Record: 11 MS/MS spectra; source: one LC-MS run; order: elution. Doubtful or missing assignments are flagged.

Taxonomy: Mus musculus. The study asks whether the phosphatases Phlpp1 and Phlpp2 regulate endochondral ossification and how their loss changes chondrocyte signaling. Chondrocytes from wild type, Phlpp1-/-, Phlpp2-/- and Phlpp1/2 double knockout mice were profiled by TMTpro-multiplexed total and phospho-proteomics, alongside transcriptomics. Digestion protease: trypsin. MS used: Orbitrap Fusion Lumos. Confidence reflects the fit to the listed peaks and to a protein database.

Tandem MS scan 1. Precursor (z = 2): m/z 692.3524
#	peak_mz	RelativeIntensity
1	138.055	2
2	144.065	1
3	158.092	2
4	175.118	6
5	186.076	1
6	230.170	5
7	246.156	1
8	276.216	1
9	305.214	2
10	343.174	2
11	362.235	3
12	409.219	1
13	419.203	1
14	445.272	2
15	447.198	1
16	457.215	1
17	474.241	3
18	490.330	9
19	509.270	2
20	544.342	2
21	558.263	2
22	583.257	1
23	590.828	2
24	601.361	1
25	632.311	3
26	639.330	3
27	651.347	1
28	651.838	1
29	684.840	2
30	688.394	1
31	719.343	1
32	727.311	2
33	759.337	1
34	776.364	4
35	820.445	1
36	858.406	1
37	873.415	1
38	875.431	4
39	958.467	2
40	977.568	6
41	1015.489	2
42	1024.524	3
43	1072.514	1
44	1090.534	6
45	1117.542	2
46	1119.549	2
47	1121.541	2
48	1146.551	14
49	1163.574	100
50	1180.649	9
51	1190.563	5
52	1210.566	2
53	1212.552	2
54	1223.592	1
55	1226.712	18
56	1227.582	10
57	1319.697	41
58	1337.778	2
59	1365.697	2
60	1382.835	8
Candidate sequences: {"(tmtpro)-GM(ox)VGSGTNNAR": 0.90}
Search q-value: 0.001
Labelled peaks: y1-NH3+ = 158.092 | y1+ = 175.118 | y2+ = 246.156 | tag ion = 305.214 | y3-NH3+ = 343.174 | b1+ = 362.235 | b2-CH4SO+ = 445.272 | y4-NH3+ = 457.215 | y4+ = 474.241 | b2+ = 509.270 | b3-CH4SO+ = 544.342 | y5-NH3+ = 558.263 | b4-CH4SO+ = 601.361 | y6+ = 632.311 | b5-CH4SO+ = 688.394 | y7+ = 719.343 | y8-NH3+ = 759.337 | y8+ = 776.364 | y9-NH3+ = 858.406 | y9+ = 875.431 | y10-CH4SO+ = 958.467

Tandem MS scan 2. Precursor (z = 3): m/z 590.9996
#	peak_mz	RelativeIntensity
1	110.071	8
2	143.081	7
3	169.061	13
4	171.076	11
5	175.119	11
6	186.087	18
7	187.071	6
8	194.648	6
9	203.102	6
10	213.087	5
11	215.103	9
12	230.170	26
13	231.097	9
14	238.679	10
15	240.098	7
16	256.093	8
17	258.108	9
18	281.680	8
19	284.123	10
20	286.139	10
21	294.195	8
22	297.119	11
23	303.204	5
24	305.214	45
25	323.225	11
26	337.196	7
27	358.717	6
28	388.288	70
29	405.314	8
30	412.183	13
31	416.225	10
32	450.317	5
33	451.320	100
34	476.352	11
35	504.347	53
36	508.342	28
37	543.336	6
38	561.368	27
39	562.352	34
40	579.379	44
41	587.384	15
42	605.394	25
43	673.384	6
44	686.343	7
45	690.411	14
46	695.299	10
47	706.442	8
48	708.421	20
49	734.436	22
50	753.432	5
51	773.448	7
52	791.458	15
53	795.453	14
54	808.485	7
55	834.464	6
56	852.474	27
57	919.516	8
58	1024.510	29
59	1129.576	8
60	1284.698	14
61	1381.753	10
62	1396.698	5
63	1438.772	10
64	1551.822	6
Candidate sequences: {"K(tmtpro)ATEGQGSEQK(tmtpro)": 0.98}
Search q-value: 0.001
Labelled peaks: EG-H2O internal = 169.061 | GQ internal = 186.087 | EG internal = 187.071 | TE-CO internal = 203.102 | TE-H2O internal = 213.087 | TE internal = 231.097 | EQ-H2O internal = 240.098 | EQ internal = 258.108 | y2-NH3++ = 281.680 | b3-H2O++ = 294.195 | b3++ = 303.204 | tag ion = 305.214 | b4-H2O++ = 358.717 | a1+ = 405.314 | y1+ = 451.320 | a2+ = 476.352 | b2+ = 504.347 | y2-H2O+ = 561.368 | y2-NH3+ = 562.352 | y2+ = 579.379 | b3-H2O+ = 587.384 | b3+ = 605.394 | y3-H2O+ = 690.411 | a4+ = 706.442 | y3+ = 708.421 | b4+ = 734.436 | b5-H2O+ = 773.448 | b5+ = 791.458 | y4+ = 795.453 | y5-H2O+ = 834.464 | y5+ = 852.474 | b6+ = 919.516

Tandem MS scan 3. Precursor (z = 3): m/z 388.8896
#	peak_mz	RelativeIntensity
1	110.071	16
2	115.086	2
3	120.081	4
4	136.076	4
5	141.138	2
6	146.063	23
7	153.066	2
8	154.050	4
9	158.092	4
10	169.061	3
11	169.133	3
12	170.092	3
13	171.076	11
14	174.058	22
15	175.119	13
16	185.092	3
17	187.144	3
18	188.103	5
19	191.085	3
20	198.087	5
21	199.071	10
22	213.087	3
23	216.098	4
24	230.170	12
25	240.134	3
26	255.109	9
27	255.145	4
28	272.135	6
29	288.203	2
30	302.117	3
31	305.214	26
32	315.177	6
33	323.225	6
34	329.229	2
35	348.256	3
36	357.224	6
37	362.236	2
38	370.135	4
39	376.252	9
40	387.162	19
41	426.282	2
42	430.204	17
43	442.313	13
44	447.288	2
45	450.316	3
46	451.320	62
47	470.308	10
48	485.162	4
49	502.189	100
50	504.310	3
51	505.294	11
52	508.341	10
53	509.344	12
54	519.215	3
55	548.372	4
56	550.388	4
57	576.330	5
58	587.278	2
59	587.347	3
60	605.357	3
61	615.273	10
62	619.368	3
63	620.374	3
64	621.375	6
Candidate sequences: {"DRDDIVK(tmtpro)": 0.98}
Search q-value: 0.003
Labelled peaks: b2-NH3+ = 255.109 | b2+ = 272.135 | tag ion = 305.214 | b3-NH3+ = 370.135 | b3+ = 387.162 | y1+ = 451.320 | b4-NH3+ = 485.162 | b4+ = 502.189 | y2+ = 550.388 | a5+ = 587.278 | b5+ = 615.273

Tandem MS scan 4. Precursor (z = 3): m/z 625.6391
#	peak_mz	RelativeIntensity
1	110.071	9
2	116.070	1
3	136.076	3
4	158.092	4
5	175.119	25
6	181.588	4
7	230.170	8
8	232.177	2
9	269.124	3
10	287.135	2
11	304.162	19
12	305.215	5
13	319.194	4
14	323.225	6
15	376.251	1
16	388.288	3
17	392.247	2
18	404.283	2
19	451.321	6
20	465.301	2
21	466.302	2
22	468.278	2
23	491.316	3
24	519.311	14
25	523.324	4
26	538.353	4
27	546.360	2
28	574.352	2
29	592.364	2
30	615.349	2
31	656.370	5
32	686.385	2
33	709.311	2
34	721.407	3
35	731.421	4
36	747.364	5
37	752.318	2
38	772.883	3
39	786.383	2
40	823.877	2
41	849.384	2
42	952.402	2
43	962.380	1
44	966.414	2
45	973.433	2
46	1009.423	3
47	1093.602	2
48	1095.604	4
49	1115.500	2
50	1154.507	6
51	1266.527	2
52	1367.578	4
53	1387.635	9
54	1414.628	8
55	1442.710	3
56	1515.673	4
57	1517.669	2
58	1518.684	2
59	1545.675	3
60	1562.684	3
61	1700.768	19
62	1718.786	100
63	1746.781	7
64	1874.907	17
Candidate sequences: {"(tmtpro)-SVTEQGAELSNEER with a sodium ion in place of a proton (+21.982 Da) (unlocalised)": 0.90}
Labelled peaks: y1-NH3+ = 158.092 | y1+ = 175.119 | y2-NH3+ = 287.135 | y2+ = 304.162 | tag ion = 305.215 | b1+ = 392.247 | b2+ = 491.316 | b3-H2O+ = 574.352 | b3+ = 592.364 | b4+ = 721.407 | y6+ = 747.364 | y8-NH3+ = 952.402 | y9-NH3+ = 1009.423 | y10+ = 1154.507 | y11-NH3+ = 1266.527 | y12-NH3+ = 1367.578 | b11+ = 1442.710 | prec+ = 1874.907

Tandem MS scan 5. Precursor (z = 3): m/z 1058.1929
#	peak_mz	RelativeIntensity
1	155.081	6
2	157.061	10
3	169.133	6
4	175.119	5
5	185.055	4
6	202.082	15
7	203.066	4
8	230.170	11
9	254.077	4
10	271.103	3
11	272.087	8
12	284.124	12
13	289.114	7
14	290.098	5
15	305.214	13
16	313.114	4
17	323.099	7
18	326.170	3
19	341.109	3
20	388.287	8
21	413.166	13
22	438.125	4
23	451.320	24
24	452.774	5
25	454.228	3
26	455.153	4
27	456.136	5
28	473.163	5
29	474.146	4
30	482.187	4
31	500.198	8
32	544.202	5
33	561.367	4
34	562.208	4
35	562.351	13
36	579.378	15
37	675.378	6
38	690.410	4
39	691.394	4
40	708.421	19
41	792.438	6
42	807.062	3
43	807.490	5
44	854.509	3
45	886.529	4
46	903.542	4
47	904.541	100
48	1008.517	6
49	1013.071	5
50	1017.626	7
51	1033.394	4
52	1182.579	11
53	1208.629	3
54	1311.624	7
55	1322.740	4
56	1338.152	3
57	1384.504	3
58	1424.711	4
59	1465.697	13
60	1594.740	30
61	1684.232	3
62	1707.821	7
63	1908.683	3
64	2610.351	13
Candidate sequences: {"SNSSDAPGEESSSETEK(tmtpro)EIPVEQK(tmtpro)": 0.90}
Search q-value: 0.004
Labelled peaks: PG internal = 155.081 | b2-NH3+ = 185.055 | b2+ = 202.082 | SD internal = 203.066 | b3-H2O+ = 271.103 | b3-NH3+ = 272.087 | DAP internal = 284.124 | b3+ = 289.114 | SSD internal = 290.098 | tag ion = 305.214 | PVE internal = 326.170 | PGEE internal = 413.166 | y1+ = 451.320 | y5++ = 452.774 | PVEQ internal = 454.228 | b5-H2O+ = 473.163 | b5-NH3+ = 474.146 | PGEES internal = 500.198 | b6-H2O+ = 544.202 | y2-H2O+ = 561.367 | b6+ = 562.208 | y2-NH3+ = 562.351 | y2+ = 579.378 | y3-H2O+ = 690.410 | y3-NH3+ = 691.394 | y3+ = 708.421 | ETEK(tmtpro) internal = 792.438 | y4+ = 807.490 | y9++ = 854.509 | y5-H2O+ = 886.529 | y5+ = 904.541 | y12++ = 1013.071 | y6+ = 1017.626

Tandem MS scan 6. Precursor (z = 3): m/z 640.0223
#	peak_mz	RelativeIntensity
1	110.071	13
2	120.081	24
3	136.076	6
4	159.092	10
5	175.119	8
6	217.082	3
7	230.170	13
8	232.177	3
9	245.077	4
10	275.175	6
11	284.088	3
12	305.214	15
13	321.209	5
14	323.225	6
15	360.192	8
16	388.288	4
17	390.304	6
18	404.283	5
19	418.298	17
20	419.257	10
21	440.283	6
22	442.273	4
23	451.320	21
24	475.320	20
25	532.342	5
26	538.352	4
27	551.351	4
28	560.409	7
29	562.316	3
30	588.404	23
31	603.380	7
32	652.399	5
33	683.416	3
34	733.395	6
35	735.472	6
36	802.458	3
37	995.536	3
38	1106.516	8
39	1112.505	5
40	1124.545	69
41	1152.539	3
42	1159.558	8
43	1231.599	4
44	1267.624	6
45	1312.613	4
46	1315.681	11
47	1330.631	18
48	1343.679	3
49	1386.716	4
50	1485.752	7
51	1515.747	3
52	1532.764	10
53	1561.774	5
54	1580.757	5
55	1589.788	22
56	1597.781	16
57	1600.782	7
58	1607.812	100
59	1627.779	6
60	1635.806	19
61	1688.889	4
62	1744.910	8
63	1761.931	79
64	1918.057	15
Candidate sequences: {"(tmtpro)-NLAPTWEELSK(tmtpro) with a sodium ion in place of a proton (+21.982 Da) (unlocalised)": 0.40}
Labelled peaks: Imm-W = 159.092 | tag ion = 305.214 | b1+ = 419.257 | y1+ = 451.320 | b2+ = 532.342 | y2+ = 538.352 | b3+ = 603.380 | y4+ = 802.458 | b8+ = 1267.624 | y8+ = 1315.681 | y9+ = 1386.716 | prec+ = 1918.057

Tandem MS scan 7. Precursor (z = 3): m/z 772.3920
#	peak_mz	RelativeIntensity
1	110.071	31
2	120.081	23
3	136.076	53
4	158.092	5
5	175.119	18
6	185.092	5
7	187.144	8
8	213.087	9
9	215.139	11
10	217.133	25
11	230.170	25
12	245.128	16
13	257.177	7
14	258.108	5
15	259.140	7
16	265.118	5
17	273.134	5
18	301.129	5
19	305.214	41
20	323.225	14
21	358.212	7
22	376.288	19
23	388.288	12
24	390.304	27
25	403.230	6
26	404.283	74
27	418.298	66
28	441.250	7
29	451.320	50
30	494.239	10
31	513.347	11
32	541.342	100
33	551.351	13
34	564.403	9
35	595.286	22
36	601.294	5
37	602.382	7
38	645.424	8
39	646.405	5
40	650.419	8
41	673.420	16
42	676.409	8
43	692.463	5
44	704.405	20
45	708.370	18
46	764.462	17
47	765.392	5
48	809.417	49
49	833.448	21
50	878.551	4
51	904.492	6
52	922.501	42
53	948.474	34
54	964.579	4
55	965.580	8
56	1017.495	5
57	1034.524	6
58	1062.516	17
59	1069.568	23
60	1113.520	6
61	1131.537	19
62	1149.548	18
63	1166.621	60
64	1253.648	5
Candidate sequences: {"(tmtpro)-VHYEN(deam)NSPFLTITSMTR": 0.90, "(tmtpro)-VHYENN(deam)SPFLTITSMTR": 0.10}
Labelled peaks under the best match: Imm-H = 110.071 | Imm-F = 120.081 | Imm-Y = 136.076 | y1-NH3+ = 158.092 | y1+ = 175.119 | SP internal = 185.092 | LT-CO internal = 187.144 | LT internal = 215.139 | PF-CO internal = 217.133 | PF internal = 245.128 | y2-NH3+ = 259.140 | HY-CO internal = 273.134 | HY internal = 301.129 | tag ion = 305.214 | PFL internal = 358.212 | a1+ = 376.288 | b1+ = 404.283 | y4+ = 494.239 | a2+ = 513.347 | b2+ = 541.342 | y5+ = 595.286 | a3+ = 676.409 | b3+ = 704.405 | y6+ = 708.370 | y7+ = 809.417 | b4+ = 833.448 | y8-H2O+ = 904.492 | y8+ = 922.501 | b5+ = 948.474 | a6+ = 1034.524 | b6+ = 1062.516 | y9+ = 1069.568 | b7-H2O+ = 1131.537 | b7+ = 1149.548 | y10+ = 1166.621 | y11+ = 1253.648

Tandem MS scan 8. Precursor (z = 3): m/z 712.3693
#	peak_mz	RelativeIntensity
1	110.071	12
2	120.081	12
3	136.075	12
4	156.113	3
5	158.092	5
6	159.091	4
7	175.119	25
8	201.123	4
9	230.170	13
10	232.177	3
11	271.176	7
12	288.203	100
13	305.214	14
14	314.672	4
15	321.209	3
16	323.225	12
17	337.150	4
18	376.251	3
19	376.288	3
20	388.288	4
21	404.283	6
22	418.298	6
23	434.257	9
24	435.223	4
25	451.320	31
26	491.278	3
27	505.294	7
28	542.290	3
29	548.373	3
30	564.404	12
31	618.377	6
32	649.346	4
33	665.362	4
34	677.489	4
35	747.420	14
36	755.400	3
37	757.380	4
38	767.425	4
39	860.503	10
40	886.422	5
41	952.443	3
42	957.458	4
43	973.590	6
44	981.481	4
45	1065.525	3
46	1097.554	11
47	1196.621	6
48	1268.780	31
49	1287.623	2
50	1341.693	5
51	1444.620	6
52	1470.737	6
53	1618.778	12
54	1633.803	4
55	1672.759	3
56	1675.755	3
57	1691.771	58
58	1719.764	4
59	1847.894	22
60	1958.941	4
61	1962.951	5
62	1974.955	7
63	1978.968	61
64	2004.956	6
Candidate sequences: {"(tmtpro)-VQSGSESVIQEYVDLR with a sodium ion in place of a proton (+21.982 Da) (unlocalised)": 0.40}
Labelled peaks: Imm-Y = 136.075 | y1-NH3+ = 158.092 | y1+ = 175.119 | y2-NH3+ = 271.176 | y2+ = 288.203 | tag ion = 305.214 | a1+ = 376.288 | b1+ = 404.283 | y5+ = 665.362 | b10+ = 1341.693 | b11+ = 1470.737 | b12+ = 1633.803 | b14+ = 1847.894

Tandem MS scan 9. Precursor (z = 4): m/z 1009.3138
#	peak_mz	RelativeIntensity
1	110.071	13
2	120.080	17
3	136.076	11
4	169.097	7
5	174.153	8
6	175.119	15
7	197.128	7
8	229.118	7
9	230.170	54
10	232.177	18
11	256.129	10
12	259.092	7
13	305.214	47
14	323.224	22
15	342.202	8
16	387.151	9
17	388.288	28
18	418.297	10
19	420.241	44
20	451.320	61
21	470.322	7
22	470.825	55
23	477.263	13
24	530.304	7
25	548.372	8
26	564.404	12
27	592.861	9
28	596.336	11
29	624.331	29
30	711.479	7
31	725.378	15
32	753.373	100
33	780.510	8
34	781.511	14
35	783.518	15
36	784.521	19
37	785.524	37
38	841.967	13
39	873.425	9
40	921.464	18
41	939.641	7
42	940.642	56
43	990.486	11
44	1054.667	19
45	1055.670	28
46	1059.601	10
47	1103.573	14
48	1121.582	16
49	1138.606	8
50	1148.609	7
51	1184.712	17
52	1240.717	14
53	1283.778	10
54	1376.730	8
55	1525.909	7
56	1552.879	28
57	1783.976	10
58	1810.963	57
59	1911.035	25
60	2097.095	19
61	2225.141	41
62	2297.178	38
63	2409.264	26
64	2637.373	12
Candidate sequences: {"(tmtpro)-IGVAEREVPLYVNGPPIISSEAVQFAVRGDGGK(tmtpro) via the M+1 peak": 0.30, "(tmtpro)-LVGEIMQETGTRINIPPPSVNRTEIVFTGEK(tmtpro)": 0.10, "(tmtpro)-IGVAEREVPLYVN(deam)GPPIISSEAVQFAVRGDGGK(tmtpro)": 0.10}
Labelled peaks under the best match: Imm-F = 120.080 | Imm-Y = 136.076 | tag ion = 305.214 | b1+ = 418.297 | y1+ = 451.320 | b7++ = 530.304 | b7+ = 1059.601 | b14-H2O+ = 1783.976

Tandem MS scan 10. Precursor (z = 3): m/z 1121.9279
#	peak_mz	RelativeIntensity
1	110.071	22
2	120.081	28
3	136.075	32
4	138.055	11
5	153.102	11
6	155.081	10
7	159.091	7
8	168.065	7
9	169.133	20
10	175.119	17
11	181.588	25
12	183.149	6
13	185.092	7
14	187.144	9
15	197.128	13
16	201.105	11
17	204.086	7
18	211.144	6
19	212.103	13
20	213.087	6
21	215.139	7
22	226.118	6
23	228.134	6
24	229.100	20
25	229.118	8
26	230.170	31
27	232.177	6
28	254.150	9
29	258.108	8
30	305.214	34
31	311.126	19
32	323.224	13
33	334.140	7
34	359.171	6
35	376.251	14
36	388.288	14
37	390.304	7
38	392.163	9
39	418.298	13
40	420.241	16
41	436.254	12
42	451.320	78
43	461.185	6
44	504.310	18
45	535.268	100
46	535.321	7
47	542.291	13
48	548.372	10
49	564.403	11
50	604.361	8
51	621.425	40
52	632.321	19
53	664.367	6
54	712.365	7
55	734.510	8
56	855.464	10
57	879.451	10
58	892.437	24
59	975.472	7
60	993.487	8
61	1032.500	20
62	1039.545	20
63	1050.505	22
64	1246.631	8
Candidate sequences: {"(tmtpro)-DDPPYTGPVVLDPMYSTYLEALGIK(tmtpro) via the M+1 peak": 0.90}
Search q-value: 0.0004
Labelled peaks: Imm-Y = 136.075 | GPV internal = 254.150 | tag ion = 305.214 | PMY internal = 392.163 | b1+ = 420.241 | y1+ = 451.320 | b2+ = 535.268 | y2+ = 564.403 | y3+ = 621.425 | b3+ = 632.321 | y4+ = 734.510 | b5+ = 892.437 | b6-H2O+ = 975.472 | b6+ = 993.487 | b7-H2O+ = 1032.500 | b7+ = 1050.505 | b9+ = 1246.631

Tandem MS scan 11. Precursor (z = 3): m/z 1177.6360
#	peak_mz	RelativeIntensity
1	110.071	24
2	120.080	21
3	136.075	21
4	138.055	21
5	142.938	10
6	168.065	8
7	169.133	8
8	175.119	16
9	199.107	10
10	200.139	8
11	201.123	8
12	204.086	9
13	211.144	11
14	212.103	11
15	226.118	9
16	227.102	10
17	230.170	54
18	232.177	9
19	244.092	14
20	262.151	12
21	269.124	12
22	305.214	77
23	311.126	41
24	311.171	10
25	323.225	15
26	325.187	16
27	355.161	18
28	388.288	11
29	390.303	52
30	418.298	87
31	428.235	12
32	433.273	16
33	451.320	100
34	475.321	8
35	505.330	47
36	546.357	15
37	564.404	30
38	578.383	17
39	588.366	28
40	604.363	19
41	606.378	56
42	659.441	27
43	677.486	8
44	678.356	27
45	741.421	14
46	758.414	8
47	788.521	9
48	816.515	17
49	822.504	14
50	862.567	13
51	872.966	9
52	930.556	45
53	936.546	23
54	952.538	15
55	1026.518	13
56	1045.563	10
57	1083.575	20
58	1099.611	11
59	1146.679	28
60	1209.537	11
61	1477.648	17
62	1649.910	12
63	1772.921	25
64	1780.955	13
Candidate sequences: {"(tmtpro)-ISTPLNPGNPVNNQMFIQDYVANLLK(tmtpro), carrying a sodium ion in place of a proton (+21.982 Da) at an undetermined site": 0.40}
Labelled peaks: Imm-F = 120.080 | Imm-Y = 136.075 | TP internal = 199.107 | PL internal = 211.144 | NP internal = 212.103 | NPG internal = 269.124 | tag ion = 305.214 | NPV internal = 311.171 | PLN internal = 325.187 | a1+ = 390.303 | b1+ = 418.298 | y1+ = 451.320 | b2+ = 505.330 | y2+ = 564.404 | a3+ = 578.383 | b3-H2O+ = 588.366 | b3+ = 606.378 | y3+ = 677.486 | a5+ = 788.521 | b5+ = 816.515 | y5+ = 862.567 | b6+ = 930.556 | y11+ = 1649.910 | y12+ = 1780.955